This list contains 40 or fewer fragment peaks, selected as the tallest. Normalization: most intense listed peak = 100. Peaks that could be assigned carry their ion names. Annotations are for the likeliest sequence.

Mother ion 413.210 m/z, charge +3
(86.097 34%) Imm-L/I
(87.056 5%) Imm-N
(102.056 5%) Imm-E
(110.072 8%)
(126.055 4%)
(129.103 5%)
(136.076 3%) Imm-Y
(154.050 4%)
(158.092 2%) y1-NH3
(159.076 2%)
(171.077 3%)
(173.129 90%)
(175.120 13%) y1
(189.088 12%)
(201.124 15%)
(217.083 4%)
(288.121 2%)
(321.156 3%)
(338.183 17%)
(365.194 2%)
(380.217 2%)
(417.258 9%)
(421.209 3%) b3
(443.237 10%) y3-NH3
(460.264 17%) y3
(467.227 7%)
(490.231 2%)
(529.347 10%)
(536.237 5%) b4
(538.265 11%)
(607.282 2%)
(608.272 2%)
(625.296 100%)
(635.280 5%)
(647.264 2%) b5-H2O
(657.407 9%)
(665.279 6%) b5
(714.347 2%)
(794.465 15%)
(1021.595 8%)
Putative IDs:
1) KYEDEINK(carb)R | 0.90
PTMs: carbamylation on K8
Formula: C52H84N16O19
Explained intensity: 23%
Backbone bonds with an ion: 5 of 8
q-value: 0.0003
Observed mass: 1236.608 Da
Residues whose order the peaks leave open: K1-E3, N7-K8

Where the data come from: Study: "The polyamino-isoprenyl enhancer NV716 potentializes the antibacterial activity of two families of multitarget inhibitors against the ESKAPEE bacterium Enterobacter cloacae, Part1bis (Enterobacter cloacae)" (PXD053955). The sample under study is from Enterobacter cloacae. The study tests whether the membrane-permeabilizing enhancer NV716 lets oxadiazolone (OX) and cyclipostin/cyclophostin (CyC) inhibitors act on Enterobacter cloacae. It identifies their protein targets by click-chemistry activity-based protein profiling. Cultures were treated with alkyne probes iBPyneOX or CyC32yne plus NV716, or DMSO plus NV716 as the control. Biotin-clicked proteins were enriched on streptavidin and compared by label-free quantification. Conditions of this sample: strain: ATCC 23355; material: cell lysate; extract: streptavidin enrichment of click-labelled proteins. Protease: trypsin. The data come from Q Exactive Plus. Fragment m/z values are singly charged equivalents where a charge could be assigned, and as recorded otherwise.